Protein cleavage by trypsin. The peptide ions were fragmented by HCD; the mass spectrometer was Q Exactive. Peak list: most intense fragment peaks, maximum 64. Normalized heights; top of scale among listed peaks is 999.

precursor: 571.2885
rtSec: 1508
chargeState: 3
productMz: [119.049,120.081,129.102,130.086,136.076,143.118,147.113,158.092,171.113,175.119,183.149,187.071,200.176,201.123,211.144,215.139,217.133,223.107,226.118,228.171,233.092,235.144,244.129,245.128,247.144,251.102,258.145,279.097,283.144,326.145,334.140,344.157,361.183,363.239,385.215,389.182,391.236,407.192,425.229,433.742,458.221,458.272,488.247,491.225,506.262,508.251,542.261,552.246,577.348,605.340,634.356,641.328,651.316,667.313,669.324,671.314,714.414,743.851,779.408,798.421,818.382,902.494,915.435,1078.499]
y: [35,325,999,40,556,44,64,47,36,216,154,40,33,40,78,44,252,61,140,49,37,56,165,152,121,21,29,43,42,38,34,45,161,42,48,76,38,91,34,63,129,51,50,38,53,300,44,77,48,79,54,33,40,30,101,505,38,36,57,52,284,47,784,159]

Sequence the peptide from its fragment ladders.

The precursor is at m/z 571.2885, its charge is 3+, and its neutral mass is 1710.844 Da.

Here is the y series, read from the C-terminus and starting from water plus a proton (19.018):
y1 175.119: +156.101 = R
y? 361.183: +186.064 = a mass that would fit W, or A + D, or E + G
y? 508.251: +147.068 = F
y? 671.314: +163.063 = Y
y? 818.382: +147.068 = F
y? 915.435: +97.053 = P
y? 1078.499: +163.064 = Y
MH+ exceeds the last y ion by 633.35, corresponding to a gap that this step does not resolve

b series (read from the N-terminus; start 1.007, a proton):
b2 228.171: +227.164 = a mass that would fit K + V
b3 391.236: +163.065 = Y
b4 506.262: +115.026 = D
b5 634.356: +128.094 = K

So far the sequence reads <227.164>YDKYPFYF<186.064>R, with masses in place of the unread parts.

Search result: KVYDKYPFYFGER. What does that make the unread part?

227.164 = KV (calculated 227.163)
186.064 = GE (calculated 186.064)
Calculated mass 1710.841 Da; observed 1710.844 Da.

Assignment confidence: confident
Peaks accounted for:
120.081 F immonium
136.076 Y immonium
158.092 y1-NH3
175.119 y1
187.071 GE internal
200.176 a2
211.144 b2-NH3
217.133 PF-CO internal
228.171 b2
244.129 DK internal
245.128 PF internal
251.102 YD-CO internal
279.097 YD internal
334.140 FGE internal
344.157 y3-NH3
361.183 y3
363.239 a3
391.236 b3
407.192 YDK internal
458.221 y7^2+
488.247 b4-H2O
491.225 y4-NH3
506.262 b4
508.251 y4
634.356 b5
671.314 y5
779.408 b6-H2O
818.382 y6
915.435 y7
1078.499 y8